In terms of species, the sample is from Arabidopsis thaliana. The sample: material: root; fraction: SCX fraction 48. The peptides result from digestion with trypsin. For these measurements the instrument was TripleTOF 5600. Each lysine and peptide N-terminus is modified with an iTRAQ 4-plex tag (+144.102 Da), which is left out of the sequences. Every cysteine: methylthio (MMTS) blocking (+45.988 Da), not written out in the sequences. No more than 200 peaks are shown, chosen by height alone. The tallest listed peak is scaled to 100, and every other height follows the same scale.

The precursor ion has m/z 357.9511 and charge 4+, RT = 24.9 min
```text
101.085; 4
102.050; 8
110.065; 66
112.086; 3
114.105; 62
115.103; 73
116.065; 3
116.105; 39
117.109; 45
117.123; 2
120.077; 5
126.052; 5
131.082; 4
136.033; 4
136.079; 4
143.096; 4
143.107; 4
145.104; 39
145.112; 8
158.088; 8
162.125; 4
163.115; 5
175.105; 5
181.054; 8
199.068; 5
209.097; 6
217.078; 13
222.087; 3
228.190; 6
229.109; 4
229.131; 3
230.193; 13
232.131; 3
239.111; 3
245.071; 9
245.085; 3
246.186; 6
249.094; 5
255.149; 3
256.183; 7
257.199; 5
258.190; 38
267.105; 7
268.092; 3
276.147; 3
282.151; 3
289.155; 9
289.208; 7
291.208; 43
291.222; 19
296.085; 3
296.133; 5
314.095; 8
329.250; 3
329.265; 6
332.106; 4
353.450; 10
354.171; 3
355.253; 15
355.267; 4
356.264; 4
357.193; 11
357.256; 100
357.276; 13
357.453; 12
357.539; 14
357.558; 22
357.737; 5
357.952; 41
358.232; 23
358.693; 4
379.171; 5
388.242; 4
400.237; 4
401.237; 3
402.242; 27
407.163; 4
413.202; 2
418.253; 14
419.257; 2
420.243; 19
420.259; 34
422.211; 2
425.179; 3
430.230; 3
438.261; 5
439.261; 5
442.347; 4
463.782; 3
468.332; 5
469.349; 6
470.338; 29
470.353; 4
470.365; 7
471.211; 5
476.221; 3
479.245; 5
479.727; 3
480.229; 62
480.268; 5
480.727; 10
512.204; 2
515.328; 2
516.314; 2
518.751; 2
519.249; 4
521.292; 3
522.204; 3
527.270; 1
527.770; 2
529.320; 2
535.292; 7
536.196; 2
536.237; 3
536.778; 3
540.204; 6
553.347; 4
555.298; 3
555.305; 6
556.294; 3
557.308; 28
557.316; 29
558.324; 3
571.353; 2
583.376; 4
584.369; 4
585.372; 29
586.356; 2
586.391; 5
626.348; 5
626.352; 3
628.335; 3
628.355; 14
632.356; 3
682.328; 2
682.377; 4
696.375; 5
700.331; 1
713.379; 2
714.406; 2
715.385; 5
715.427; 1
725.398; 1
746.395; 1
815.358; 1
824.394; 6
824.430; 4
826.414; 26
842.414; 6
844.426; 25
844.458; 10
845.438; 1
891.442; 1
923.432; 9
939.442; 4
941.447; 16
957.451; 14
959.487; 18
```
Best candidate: IVLDESAHEK, firm
Modifications: only the fixed ones; Formula: C57[13C]6H105N15[15N]2O20; Calculated mass: 1427.7864 Da; Mass error: -7.7 ppm; Matched intensity: 41%; Backbone bonds with an ion: 8 of 9; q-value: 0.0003
Identified fragments: 114.105 is reporter | 115.103 is reporter | 116.105 is reporter | 117.109 is reporter | 117.123 is reporter | 258.190 is b1 | 282.151 is y6+++ | 296.133 is int SAH | 314.095 is int DES-H2O | 329.265 is a2 | 332.106 is int DES | 353.450 is precursor-H2O++++ | 357.952 is precursor++++ | 402.242 is y2-H2O | 420.259 is y2 | 425.179 is int ESAH | 442.347 is a3 | 470.338 is b3 | 480.229 is y7++ | 480.727 is y7++ iso1 | 527.770 is y8-H2O++ | 536.778 is y8++ | 557.316 is y3 | 558.324 is y3 iso1 | 585.372 is b4 | 628.355 is y4 | 714.406 is b5 | 715.385 is y5 | 826.414 is y6-H2O | 844.426 is y6 | 941.447 is y7-H2O